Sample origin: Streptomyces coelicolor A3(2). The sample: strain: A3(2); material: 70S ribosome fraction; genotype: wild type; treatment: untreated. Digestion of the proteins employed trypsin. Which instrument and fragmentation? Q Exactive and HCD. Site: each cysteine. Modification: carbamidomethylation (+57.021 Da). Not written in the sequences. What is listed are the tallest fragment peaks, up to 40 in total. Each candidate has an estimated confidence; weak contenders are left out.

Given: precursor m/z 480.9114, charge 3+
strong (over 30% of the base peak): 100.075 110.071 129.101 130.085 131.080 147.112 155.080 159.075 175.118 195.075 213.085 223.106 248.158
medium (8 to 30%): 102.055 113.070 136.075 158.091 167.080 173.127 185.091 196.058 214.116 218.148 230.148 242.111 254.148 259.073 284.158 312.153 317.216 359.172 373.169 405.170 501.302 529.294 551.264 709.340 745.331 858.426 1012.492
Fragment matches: 147.112 (y1); 248.158 (y2); 501.302 (y5); 129.101 (y1-18); 130.085 (y1-17); 230.148 (y2-18); 213.085 (b2-64); 259.073 (b2-18); 405.170 (b7-18(2+)); 102.055 (a1); 254.148 (int(PGV)); 110.071 (immonium H)
Plausible peptides:
  EM[+15.9949]AHRGELPGVTK, fairly confident, 90%
PTMs: oxidation on M2
Precursor error: -4.7 ppm
Matched intensity: 43%
Cleavages seen: 3 of 12
Protein match: Small ribosomal subunit protein uS14B (rpsZ, P66417)
Protein positions: 46-58
Protein's organism: Streptomyces coelicolor